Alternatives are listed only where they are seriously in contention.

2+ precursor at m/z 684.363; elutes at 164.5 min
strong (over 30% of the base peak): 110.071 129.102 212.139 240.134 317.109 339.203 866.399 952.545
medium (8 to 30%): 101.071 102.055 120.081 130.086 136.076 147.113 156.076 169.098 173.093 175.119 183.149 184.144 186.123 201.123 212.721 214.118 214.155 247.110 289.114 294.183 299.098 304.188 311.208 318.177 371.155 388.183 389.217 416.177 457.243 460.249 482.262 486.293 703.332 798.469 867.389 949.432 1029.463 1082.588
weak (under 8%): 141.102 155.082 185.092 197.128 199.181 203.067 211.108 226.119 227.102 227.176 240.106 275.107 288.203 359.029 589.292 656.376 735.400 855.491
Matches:
1. DSNVPGPPSSIVAK | 90%
Chemical formula: C59H98N16O21
Theoretical neutral mass: 1366.7092 Da
Matched intensity: 27%
Backbone bonds with an ion: 6 of 13
Precursor neutral mass: 1366.711 Da
Stretches of unproven order: D1-S2, P7-A13
What each peak is: 952.545 (y10+), 129.102 (y1-H2O+), 317.109 (b3+), 147.113 (y1+), 798.469 (y8+), 130.086 (y1-NH3+), 299.098 (b3-H2O+), 416.177 (b4+), 388.183 (a4+), 482.262 (PPSSI internal), 201.123 (y2-NH3+), 289.114 (a3+), 855.491 (y9+), 203.067 (b2+)

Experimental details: The study's record names Callithrix jacchus and Mus musculus. The sample: health: normal; time: adult; extract: postsynaptic density fraction. Protease: trypsin. The instrument in this experiment was Q Exactive HF-X; ions were fragmented by HCD.